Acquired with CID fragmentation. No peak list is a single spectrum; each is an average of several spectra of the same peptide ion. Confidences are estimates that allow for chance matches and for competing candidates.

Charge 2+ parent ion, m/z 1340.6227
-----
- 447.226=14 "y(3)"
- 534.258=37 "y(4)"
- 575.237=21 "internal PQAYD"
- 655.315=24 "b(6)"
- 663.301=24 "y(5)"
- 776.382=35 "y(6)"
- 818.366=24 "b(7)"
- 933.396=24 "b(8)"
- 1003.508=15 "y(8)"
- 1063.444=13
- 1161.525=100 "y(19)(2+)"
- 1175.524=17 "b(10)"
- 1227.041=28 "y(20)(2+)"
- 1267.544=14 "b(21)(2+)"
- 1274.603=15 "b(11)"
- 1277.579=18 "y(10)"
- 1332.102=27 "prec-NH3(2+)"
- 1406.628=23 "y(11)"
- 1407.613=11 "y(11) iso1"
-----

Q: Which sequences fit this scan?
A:
  NLMPQAYDELVENC(+57.02)NILESHYK: confident

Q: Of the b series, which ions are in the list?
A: b6, b7, b8, b10, b11 and b21.

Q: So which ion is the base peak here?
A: The signal at m/z 1161.525 is annotated y(19)(2+): the last 19 residues (PQAYDELVENCNILESHYK), charge 2+.

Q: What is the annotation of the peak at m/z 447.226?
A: The m/z 447.226 peak is y(3), meaning the last 3 residues (HYK), charge 1+.

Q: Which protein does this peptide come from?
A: Pyruvate, phosphate dikinase 1, chloroplastic (PPDK1, P11155), residues 370 to 391.